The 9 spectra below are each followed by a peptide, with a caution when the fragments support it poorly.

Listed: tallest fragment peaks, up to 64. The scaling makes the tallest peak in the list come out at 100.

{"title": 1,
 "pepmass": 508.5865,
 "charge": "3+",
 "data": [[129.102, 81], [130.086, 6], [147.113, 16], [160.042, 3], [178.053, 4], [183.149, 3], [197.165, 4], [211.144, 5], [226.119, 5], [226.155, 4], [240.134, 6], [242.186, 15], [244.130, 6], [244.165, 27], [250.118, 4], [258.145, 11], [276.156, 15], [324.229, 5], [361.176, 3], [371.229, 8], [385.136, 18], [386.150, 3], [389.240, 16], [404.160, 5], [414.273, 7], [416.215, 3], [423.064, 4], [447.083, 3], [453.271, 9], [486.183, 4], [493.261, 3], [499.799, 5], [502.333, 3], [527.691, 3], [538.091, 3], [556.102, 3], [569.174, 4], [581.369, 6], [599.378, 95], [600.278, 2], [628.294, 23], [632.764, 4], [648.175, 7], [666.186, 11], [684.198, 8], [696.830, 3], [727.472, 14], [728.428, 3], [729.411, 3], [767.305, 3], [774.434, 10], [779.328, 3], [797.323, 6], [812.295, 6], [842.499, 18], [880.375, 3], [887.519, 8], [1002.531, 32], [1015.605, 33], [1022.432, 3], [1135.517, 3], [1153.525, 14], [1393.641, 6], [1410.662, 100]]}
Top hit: LKEC[+47.9847]C[+57.0215]DKPLLEK, probability 0.90
Fragment matches:
147.113 y1
276.156 y2
389.240 y3
599.378 y5
727.472 y6
842.499 y7
1002.531 y8
1153.525 y9
1410.662 y11
242.186 b2
371.229 b3
1022.432 b8
1135.517 b9
129.102 y1-H2O
130.086 y1-NH3
258.145 y2-H2O
581.369 y5-H2O
1393.641 y11-NH3
696.830 y11-H2O++
183.149 int. PL-CO
211.144 int. PL
226.155 int. KP
244.130 int. DK
324.229 int. PLL
404.160 int. C[+57.0215]DK
453.271 int. PLLE
556.102 int. EC[+47.9847]C[+57.0215]D
569.174 int. KEC[+47.9847]C[+57.0215]

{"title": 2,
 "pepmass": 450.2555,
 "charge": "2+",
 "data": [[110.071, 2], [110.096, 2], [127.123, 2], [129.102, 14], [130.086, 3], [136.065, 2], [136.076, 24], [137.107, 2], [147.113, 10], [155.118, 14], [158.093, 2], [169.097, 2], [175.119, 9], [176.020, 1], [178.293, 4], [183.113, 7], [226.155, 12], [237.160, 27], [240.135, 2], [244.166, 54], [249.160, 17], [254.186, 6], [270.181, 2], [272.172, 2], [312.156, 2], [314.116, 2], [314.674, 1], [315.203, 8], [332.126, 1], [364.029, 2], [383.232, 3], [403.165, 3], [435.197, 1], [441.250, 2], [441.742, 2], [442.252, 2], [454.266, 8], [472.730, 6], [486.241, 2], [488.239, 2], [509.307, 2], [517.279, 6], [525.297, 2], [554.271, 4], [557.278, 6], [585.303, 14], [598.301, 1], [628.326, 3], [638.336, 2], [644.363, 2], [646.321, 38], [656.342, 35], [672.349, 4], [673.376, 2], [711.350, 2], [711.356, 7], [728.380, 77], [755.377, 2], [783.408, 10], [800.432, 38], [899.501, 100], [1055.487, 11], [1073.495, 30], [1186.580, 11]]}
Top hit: [+26.0157]-VKEAMAPK, probability 0.75
Fragment matches:
147.113 y1
244.166 y2
315.203 y3
517.279 y5
646.321 y6
254.186 b2
383.232 b3
454.266 b4
585.303 b5
656.342 b6
129.102 y1-H2O
130.086 y1-NH3
226.155 y2-H2O
237.160 b2-NH3
638.336 b6-H2O
441.250 p-H2O++
441.742 p-NH3++
899.501 p
314.116 int. EAM-H2O
332.126 int. EAM
403.165 int. EAMA

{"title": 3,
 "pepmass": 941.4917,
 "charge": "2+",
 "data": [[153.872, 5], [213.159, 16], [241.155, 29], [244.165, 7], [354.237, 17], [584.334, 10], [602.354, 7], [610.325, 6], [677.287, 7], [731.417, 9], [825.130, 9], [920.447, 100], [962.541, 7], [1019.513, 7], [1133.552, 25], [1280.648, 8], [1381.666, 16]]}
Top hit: [+26.0157]-TLLFTFNVPGSGNTYPK, probability 0.80
Fragment matches:
244.165 y2
920.447 y9
1019.513 y10
1133.552 y11
1381.666 y13
241.155 b2
354.237 b3
602.354 b5
962.541 b8
731.417 b6-H2O
213.159 a2

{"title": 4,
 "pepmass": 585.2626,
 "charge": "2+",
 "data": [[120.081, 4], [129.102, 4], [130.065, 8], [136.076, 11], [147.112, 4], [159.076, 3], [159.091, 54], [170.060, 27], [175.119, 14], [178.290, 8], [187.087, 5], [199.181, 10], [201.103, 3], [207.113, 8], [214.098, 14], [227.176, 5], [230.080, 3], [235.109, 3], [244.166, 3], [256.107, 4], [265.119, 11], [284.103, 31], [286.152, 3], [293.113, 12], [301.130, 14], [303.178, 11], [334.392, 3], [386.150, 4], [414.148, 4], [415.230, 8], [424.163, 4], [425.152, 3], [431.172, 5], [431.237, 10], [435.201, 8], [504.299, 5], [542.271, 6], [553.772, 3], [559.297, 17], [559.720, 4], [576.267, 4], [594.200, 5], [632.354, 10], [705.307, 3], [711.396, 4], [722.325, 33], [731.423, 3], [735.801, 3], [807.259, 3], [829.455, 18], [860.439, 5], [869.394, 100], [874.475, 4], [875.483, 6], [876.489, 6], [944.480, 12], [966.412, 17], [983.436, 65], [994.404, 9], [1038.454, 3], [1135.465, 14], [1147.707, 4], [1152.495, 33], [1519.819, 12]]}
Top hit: WNFM[+31.9898]QQQR, probability 0.90
Fragment matches:
175.119 y1
303.178 y2
431.237 y3
559.297 y4
722.325 y5
869.394 y6
435.201 y6++
983.436 y7
301.130 b2
286.152 y2-NH3
542.271 y4-NH3
966.412 y7-NH3
284.103 b2-NH3
431.172 b3-NH3
594.200 b4-NH3
425.152 int. NFM[+31.9898]
120.081 imm(F)
159.091 imm(W)

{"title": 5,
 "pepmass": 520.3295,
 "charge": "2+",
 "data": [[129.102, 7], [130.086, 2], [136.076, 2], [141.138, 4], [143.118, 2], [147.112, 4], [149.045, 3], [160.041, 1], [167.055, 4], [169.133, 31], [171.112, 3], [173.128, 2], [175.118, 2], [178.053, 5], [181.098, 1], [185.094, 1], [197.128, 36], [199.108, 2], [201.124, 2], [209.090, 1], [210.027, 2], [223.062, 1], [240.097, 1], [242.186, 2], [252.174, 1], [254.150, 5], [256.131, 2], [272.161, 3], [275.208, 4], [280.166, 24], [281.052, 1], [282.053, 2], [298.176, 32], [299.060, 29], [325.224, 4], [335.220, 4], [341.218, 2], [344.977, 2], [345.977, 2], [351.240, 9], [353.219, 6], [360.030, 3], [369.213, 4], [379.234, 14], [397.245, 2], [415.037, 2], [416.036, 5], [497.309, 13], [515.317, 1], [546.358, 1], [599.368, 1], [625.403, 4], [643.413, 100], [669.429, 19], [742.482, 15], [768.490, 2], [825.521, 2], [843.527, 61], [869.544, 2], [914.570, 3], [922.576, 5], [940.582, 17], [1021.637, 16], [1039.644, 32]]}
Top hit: no peptide assigned

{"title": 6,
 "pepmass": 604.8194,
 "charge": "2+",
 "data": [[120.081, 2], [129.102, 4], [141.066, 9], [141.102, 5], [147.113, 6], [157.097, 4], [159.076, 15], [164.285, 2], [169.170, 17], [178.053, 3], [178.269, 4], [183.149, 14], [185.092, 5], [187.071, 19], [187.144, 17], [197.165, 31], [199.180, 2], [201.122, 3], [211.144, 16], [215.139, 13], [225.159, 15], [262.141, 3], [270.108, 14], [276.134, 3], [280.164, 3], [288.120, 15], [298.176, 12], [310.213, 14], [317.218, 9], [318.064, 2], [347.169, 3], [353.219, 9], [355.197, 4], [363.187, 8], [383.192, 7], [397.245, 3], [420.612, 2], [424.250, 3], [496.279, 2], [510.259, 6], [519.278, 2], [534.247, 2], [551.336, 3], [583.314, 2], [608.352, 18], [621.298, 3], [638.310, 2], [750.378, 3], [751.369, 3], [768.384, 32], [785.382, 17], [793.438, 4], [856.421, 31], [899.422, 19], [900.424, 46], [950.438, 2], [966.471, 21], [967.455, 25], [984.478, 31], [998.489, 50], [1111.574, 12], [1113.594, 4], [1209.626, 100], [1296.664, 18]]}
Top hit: PLVMC[+57.0215]GPHGLK, probability 0.99
Fragment matches:
147.113 y1
317.218 y3
608.352 y6
768.384 y7
899.422 y8
998.489 y9
1111.574 y10
211.144 b2
310.213 b3
129.102 y1-H2O
183.149 a2

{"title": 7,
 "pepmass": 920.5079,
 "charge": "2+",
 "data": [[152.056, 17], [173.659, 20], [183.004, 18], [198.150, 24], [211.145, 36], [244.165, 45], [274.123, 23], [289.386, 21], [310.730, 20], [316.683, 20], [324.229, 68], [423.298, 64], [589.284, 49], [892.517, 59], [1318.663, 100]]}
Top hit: [+26.0157]-ALIVVPYAEGVIPDETK, probability 0.35
Fragment matches:
589.284 y5
1318.663 y12
211.145 b2
324.229 b3
423.298 b4

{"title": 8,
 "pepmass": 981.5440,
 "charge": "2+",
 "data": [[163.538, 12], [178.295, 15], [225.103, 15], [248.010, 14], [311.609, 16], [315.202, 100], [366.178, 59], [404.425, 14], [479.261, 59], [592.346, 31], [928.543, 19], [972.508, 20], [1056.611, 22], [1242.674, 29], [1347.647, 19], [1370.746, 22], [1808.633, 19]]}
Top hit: S[-18.0106]PAQILQWQVLSNTVPAK, probability 0.35
Fragment matches:
315.202 y3
928.543 y9
1056.611 y10
1242.674 y11
1370.746 y12
366.178 b4
479.261 b5
592.346 b6

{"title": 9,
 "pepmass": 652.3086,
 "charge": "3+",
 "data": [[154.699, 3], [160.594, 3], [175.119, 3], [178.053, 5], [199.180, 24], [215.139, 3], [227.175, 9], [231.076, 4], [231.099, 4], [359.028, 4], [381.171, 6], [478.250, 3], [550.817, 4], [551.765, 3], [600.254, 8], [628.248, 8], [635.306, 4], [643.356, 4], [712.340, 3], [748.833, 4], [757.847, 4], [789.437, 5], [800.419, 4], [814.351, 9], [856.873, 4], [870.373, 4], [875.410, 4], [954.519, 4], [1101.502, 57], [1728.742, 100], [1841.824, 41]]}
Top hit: ILTNW[+31.9898]GHPEYTC[+57.0215]IYR, probability 0.85
Fragment matches:
175.119 y1
712.340 y5
875.410 y6
1101.502 y8
814.351 y12++
1728.742 y13
1841.824 y14
227.175 b2
199.180 a2
215.139 int. LT

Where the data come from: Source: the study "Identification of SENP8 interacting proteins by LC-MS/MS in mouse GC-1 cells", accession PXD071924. Species: Mus musculus. Protein digestion was performed with trypsin. The instrument in this experiment was Orbitrap Fusion Lumos. The software merged each recognised isotope cluster into one peak at charge 1.